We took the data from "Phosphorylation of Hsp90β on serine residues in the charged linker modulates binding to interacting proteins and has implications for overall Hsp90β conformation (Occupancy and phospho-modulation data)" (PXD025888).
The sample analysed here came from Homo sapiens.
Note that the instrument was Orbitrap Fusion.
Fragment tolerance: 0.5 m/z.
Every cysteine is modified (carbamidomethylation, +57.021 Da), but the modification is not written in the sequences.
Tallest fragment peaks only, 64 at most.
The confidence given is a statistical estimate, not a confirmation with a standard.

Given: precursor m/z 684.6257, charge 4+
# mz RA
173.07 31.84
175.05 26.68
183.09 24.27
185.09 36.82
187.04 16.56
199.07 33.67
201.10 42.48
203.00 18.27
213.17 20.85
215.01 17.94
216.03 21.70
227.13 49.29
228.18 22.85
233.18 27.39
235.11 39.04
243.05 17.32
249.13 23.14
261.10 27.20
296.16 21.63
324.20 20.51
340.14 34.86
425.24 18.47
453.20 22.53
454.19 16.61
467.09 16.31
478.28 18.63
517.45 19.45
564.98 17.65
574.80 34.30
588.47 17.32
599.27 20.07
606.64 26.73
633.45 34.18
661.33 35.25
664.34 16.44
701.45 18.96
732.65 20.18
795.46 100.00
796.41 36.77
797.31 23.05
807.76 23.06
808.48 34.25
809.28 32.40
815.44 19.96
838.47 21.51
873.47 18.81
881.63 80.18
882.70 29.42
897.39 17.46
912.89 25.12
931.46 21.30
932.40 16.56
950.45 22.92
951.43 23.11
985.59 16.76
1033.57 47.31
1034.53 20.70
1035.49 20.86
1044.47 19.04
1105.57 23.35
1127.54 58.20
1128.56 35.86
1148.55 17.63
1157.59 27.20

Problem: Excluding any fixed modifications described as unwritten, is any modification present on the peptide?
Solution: Yes, record a heavy SILAC label on K24.

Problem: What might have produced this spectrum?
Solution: ISIPELLAHPYVQIQTHPVNQMAK(+8) (prob. 99%)

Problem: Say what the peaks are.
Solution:
* 173.07 = a2
* 183.09 = b2-H2O
* 201.10 = b2
* 296.16 = b3-H2O
* 517.45 = y9^2+
* 599.27 = y5
* 795.46 = y7
* 796.41 = y7 M+1
* 808.48 = y21^3+
* 881.63 = y15^2+
* 950.45 = y16^2+
* 985.59 = y17^2+
* 1033.57 = y9
* 1034.53 = y9 M+1

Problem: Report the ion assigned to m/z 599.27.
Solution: The peak at m/z 599.27 is assigned to y5, which represents the last 5 residues (NQMAK), charge 1+.

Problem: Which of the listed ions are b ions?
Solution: b2.